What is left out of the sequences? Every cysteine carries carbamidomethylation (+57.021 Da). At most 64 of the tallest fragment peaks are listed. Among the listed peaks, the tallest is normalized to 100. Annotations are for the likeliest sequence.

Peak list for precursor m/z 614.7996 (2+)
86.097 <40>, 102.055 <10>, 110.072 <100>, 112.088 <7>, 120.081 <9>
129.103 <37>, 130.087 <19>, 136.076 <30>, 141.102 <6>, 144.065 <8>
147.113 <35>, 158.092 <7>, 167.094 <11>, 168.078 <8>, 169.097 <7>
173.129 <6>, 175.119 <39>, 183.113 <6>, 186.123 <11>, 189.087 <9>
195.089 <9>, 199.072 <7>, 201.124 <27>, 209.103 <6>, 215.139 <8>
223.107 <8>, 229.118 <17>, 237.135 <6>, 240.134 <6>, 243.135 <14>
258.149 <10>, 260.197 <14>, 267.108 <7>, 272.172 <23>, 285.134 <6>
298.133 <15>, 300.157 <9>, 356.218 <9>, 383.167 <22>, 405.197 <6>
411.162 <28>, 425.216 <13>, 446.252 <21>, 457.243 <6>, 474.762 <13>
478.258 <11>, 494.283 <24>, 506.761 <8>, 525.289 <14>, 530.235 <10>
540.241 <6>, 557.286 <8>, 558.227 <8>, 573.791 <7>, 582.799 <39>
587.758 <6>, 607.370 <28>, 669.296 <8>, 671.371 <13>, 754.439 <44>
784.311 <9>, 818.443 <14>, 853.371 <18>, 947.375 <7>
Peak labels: 86.10 (L/I immonium) | 110.07 (H immonium) | 112.09 (R-17 immonium) | 120.08 (F immonium) | 158.09 (y1-17) | 175.12 (y1) | 189.09 (a2) | 199.07 (b2-18) | 383.17 (a4) | 411.16 (b4) | 446.25 (y7-64^2) | 474.76 (y8-64^2) | 478.26 (y7^2) | 494.28 (y4-64) | 506.76 (y8^2) | 525.29 (y9-64^2) | 530.24 (a5) | 557.29 (y9^2) | 558.23 (b5) | 582.80 (prec-64^2) | 607.37 (y5-64) | 671.37 (y5) | 754.44 (y6-64) | 818.44 (y6)
Candidate: DTGHFLHVM[+15.9949]R
Match probability: 99%
PTMs: oxidation on M9
Precursor mass error: +2.3 ppm
Share of listed intensity explained: 52%
Bond coverage: 6 of 9
Protein: NADH dehydrogenase [ubiquinone] 1 alpha subcomplex subunit 10, mitochondrial (nuo-4, Q21233)
Organism: Caenorhabditis elegans
Likely interfering peptide: HADRDITSYDEDSYR (3+), giving 209.10 (b2) | 425.22 (y3) | 540.24 (y4) | 784.31 (y6) | 947.38 (y7)

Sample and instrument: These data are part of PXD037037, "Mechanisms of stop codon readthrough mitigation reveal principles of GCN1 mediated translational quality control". The study's record names Caenorhabditis elegans and Homo sapiens. Proteolytic enzyme: trypsin. Which instrument and fragmentation? Q Exactive HF and HCD.